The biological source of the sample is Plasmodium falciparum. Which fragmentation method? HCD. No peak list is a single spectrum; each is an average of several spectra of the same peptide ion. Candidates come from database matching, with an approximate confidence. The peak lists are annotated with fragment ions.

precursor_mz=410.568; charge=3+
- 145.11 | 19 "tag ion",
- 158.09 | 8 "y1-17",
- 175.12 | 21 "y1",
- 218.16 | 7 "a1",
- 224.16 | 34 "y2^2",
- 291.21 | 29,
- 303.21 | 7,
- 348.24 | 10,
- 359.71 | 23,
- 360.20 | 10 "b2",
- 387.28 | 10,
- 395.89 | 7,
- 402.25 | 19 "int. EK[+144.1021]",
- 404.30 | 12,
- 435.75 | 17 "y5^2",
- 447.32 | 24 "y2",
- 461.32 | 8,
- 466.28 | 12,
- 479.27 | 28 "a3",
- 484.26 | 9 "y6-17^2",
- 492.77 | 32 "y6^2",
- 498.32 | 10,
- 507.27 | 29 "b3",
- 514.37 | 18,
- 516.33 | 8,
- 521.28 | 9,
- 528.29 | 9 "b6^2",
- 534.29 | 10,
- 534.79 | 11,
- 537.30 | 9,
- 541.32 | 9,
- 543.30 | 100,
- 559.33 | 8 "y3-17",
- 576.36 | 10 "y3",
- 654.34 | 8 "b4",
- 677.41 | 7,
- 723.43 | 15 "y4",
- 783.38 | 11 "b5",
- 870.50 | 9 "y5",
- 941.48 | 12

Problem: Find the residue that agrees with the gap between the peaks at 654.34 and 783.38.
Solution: Gap of 129.04 observed, consistent with residue mass 129.04 for glutamate (E).

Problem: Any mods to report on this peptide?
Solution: Yes, this peptide carries an iTRAQ 4-plex tag on the N-terminus and an iTRAQ 4-plex tag on K6.

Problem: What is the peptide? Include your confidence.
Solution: [+144.1021]-TNFFEK[+144.1021]R
Reliability: 99%

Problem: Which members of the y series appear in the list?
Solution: y1, y2, y3, y4, y5 and y6.

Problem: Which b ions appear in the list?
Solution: b2, b3, b4, b5 and b6.